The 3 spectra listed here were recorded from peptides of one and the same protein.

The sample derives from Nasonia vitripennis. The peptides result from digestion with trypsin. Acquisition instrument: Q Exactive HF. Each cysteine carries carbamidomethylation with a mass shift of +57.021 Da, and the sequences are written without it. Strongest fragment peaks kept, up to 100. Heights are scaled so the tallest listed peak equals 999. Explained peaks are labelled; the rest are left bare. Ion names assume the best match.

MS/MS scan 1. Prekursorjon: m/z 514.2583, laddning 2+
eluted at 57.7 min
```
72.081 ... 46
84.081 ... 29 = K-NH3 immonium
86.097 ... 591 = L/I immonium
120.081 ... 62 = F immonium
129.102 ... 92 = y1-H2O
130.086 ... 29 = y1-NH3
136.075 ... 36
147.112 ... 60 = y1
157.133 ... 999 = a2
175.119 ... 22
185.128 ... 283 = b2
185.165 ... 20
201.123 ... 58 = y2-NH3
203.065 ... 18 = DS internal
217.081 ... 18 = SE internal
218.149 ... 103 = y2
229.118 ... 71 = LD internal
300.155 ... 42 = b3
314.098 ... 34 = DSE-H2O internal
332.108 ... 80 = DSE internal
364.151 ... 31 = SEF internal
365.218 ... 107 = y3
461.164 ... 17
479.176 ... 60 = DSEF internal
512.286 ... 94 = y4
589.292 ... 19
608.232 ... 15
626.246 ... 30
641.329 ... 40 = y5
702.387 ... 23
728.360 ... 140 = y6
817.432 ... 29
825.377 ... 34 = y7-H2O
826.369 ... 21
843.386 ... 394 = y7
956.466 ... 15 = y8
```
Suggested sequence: ALDSEFFAK
ID confidence: 99%
Alternative assignments: n/a

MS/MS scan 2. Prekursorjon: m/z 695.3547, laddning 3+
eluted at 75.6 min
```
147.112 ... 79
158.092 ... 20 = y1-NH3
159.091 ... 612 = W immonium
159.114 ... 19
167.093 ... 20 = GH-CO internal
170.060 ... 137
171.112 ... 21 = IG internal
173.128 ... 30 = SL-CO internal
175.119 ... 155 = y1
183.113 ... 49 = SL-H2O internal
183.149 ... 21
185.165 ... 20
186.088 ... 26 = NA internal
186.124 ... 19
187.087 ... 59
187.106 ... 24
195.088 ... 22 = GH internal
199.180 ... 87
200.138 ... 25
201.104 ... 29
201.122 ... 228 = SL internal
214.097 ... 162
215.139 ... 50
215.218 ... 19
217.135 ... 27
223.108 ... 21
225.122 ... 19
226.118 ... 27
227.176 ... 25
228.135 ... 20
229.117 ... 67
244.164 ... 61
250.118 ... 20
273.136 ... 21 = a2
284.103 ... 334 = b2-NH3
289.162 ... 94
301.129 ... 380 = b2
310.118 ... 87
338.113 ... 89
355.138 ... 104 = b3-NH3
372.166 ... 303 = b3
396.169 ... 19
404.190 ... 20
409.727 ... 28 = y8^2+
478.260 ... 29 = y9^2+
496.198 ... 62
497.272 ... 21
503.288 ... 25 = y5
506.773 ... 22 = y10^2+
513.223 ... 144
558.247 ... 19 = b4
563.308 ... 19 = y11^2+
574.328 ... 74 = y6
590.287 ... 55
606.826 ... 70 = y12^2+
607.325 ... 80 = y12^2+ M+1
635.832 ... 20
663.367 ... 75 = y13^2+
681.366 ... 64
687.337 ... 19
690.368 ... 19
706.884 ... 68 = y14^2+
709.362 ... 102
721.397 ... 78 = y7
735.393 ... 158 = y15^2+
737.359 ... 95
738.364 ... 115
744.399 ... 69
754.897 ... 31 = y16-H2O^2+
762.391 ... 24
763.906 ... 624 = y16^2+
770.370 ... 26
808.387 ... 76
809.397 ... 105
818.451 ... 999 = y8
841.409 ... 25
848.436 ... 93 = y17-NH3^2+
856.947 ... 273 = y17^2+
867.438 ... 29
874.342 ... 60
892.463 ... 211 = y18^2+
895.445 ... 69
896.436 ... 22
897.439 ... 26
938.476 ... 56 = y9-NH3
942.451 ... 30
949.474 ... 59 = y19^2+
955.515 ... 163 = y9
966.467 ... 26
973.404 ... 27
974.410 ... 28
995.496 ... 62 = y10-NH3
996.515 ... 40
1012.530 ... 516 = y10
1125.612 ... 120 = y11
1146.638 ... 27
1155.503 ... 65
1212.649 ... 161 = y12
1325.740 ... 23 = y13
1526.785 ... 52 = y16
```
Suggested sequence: WNAWGGSLSIGHPFAATGVR
ID confidence: 99%
Alternative assignments: n/a

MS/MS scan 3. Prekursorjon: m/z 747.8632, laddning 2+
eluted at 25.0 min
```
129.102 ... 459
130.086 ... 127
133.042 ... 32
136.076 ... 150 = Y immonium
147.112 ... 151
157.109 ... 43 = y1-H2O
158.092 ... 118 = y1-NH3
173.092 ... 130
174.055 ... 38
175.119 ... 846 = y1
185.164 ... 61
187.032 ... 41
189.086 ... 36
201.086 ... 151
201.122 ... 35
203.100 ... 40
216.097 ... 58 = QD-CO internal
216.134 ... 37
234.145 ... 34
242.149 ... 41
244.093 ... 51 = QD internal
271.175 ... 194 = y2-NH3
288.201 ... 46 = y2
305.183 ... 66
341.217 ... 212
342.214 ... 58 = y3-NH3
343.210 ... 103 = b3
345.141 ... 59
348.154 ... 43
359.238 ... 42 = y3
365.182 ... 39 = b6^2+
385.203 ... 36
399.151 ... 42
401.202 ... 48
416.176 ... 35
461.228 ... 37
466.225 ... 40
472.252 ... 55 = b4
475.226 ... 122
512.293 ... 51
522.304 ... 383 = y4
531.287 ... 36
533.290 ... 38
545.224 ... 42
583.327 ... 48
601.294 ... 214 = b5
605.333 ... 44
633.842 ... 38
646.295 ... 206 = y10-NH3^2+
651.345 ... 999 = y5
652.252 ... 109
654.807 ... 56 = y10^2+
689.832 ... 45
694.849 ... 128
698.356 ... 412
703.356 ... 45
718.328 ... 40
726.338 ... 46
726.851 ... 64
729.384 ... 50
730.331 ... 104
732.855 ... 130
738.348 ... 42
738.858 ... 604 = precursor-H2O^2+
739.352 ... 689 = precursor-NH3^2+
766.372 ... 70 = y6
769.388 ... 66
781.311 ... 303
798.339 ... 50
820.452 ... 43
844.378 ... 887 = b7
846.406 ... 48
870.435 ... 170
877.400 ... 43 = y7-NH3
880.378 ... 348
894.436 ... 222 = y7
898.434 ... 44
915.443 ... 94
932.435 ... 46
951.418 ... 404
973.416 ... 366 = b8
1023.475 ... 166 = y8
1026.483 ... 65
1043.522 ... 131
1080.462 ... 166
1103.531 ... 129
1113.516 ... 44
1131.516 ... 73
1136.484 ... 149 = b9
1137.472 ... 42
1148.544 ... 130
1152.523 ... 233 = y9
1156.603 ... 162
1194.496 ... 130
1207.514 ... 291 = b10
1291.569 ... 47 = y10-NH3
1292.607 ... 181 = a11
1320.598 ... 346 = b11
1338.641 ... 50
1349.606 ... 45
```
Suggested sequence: VSREEQDEYALR
ID confidence: 99%
Alternative assignments: n/a

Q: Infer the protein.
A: acetyl-CoA C-acyltransferase (100115579, A0A7M7GBC1).

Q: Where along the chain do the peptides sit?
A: VSREEQDEYALR (229-240), ALDSEFFAK (386-394), WNAWGGSLSIGHPFAATGVR (411-430).

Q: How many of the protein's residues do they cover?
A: Residues covered: 41; residues in the protein: 471; coverage: 9%.